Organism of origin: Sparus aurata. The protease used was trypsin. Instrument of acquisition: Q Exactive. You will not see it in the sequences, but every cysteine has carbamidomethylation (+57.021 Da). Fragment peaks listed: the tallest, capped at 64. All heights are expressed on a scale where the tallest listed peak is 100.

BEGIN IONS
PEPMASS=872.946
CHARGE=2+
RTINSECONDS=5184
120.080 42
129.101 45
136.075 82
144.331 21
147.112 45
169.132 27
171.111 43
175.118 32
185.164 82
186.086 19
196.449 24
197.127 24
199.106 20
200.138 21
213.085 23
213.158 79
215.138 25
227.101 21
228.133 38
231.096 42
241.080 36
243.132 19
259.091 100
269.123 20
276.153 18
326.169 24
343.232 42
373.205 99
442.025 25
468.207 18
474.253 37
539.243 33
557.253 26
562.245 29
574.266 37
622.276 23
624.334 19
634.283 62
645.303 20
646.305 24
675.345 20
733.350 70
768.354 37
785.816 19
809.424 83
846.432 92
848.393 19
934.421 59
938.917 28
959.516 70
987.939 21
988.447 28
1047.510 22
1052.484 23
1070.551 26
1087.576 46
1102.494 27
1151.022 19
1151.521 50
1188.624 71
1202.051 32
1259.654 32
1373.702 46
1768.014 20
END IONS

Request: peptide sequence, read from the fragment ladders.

Precursor (2+) at m/z 872.946: neutral mass 1743.877 Da.

y series, C-terminal residue first, counted from water plus a proton (19.018):
y1 147.112: +128.094 = K
y2 276.153: +129.041 = E
y3 373.205: +97.052 = P
y4 474.253: +101.048 = T
y5 634.283: +160.030 = C(+57.02)
y6 733.350: +99.067 = V
y7 846.432: +113.082 = L/I
y8 959.516: +113.084 = L/I
y9 1087.576: +128.060 = Q
y10 1188.624: +101.048 = T
y11 1259.654: +71.030 = A
y12 1373.702: +114.048 = N
The whole peptide (MH+) lies 371.18 above the last y ion, matching a gap (residues unknown)

Stepping through the b ions from the N-terminus, beginning from a proton (1.007):
b2 259.091: +258.084 = perhaps E + E
b(n) 557.253: +298.162 = a gap (residues unknown)

From b 259.091, y 1373.702 and the neutral mass: 113.10 = L/I

What the steps support is <258.084>LNATQLLVCTPEK; they leave the rest open. Any L could be I.

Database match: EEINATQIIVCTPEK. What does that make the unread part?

- EE: calculated 258.085, observed 258.084
The peptide's calculated mass is 1743.871 Da.

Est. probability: 99%
Fragment assignments: 129.101 is y1-H2O+, 147.112 is y1+, 171.111 is int(TP-CO), 185.164 is int(IV-CO), 186.086 is int(NA), 199.106 is int(TP), 200.138 is int(IN-CO), 213.158 is int(IV), 215.138 is int(EI-CO), 227.101 is int(PE), 228.133 is int(IN), 231.096 is a2+, 241.080 is b2-H2O+, 243.132 is int(EI), 259.091 is b2+, 276.153 is y2+, 373.205 is y3+, 468.207 is b4-H2O+, 474.253 is y4+, 539.243 is b5-H2O+, 557.253 is b5+, 634.283 is y5+, 733.350 is y6+, 846.432 is y7+, 959.516 is y8+, 1070.551 is y9-NH3+, 1087.576 is y9+, 1188.624 is y10+, 1259.654 is y11+, 1373.702 is y12+